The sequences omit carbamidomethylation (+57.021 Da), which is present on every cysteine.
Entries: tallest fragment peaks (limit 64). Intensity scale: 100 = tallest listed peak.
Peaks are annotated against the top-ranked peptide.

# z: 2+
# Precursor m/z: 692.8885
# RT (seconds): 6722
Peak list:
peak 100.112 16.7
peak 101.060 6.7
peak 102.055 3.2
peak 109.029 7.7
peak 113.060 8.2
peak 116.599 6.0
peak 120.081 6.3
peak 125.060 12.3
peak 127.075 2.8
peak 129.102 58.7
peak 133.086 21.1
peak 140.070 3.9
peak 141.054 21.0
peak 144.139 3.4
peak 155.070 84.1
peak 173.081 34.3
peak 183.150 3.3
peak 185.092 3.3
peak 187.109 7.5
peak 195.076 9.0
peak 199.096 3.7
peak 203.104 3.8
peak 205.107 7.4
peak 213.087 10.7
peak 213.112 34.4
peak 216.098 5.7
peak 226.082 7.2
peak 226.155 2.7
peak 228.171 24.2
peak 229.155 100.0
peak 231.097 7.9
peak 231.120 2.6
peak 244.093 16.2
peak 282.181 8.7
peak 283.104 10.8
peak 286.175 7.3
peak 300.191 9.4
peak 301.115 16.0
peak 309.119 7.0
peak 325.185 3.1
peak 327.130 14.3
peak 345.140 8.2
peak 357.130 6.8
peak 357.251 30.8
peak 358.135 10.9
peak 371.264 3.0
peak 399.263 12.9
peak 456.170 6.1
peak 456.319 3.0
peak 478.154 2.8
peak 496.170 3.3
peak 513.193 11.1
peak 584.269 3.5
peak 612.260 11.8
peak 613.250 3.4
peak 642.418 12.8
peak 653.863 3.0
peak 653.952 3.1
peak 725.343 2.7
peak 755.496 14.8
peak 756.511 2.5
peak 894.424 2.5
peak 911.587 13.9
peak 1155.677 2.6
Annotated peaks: a1 (102.055), a2 (203.104), b2-H2O (213.087), y2 (229.155), b2 (231.097), int VLS-H2O (282.181), int NEG-H2O (283.104), int SVV (286.175), int VLS (300.191), int NEG (301.115), b3-H2O (327.130), b3 (345.140), y3 (357.251), int VLSV (399.263), b4-H2O (456.170), y4 (456.319), b5-H2O (513.193), b6-H2O (612.260), b6-NH3 (613.250), y6 (642.418), b7-H2O (725.343), y7 (755.496), y9 (911.587)
Best candidate: ETNEGVLSVVKPL
How sure: near certain
Modified residues: none | Elemental formula: C61H105N15O21 | Calculated monoisotopic mass: 1383.7609 Da | Error: +1.1 ppm | Explained intensity: 41% | Bonds covered: 8 of 12 | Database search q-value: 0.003 | Source protein: Desmocollin-3 (DSC3, Q14574) | Stretches of unproven order: E1-T2, G5-V6, S8-V9, P12-L13

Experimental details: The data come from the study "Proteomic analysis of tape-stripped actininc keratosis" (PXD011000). This one is from Homo sapiens. Sample details: material: skin stratum corneum (tape strip); clinical group: normal skin. The digestion used trypsin. MS instrument: Q Exactive | fragmentation: HCD.